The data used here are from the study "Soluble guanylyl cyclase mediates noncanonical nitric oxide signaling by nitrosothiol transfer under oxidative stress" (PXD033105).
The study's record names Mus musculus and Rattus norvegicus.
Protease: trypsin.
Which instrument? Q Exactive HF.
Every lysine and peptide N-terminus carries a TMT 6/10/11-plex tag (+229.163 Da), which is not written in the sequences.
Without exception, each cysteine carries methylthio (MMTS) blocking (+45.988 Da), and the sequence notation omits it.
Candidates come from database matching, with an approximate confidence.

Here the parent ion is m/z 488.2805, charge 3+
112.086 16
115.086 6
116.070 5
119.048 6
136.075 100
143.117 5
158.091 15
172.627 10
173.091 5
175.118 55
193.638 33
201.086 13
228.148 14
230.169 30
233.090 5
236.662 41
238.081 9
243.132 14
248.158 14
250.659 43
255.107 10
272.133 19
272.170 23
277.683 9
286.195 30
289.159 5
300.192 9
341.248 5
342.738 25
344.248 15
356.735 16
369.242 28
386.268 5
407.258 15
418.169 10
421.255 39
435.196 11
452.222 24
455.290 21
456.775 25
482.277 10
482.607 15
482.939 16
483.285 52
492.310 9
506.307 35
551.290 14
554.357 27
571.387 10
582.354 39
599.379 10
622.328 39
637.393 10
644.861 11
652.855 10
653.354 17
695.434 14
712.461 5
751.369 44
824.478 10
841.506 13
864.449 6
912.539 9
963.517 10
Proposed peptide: RNVIEAVYNR
Match probability: 99%
Alternatives: none found
Modifications: only the fixed ones; Formula: C61[13C]4H108N19[15N]O18; Monoisotopic mass: 1461.8255 Da; Precursor error: -4.0 ppm; Matched intensity: 69%; Backbone bonds with an ion: 9 of 9; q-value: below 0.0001; Residues whose order the peaks leave open: none
Fragment assignments: 112.09 -> immonium R-NH3, 136.08 -> immonium Y, 158.09 -> y1-NH3, 173.09 -> internal EA-CO, 175.12 -> y1, 193.64 -> b1++, 201.09 -> internal EA, 230.17 -> intact tag, 243.13 -> internal IE, 250.66 -> b2++, 272.13 -> y2-NH3, 289.16 -> y2, 300.19 -> b3++, 356.74 -> b4++, 386.27 -> b1, 421.26 -> b5++, 435.20 -> y3-NH3, 452.22 -> y3, 456.78 -> b6++, 482.28 -> prec-H2O+++, 482.61 -> prec-NH3+++, 482.94 -> prec-NH3+++ isotope, 483.29 -> b2-NH3, 506.31 -> b7++, 551.29 -> y4, 571.39 -> a3, 582.35 -> b3-NH3, 599.38 -> b3, 622.33 -> y5, 644.86 -> b9++, 695.43 -> b4-NH3, 712.46 -> b4, 751.37 -> y6, 824.48 -> b5-NH3, 841.51 -> b5, 864.45 -> y7, 912.54 -> b6, 963.52 -> y8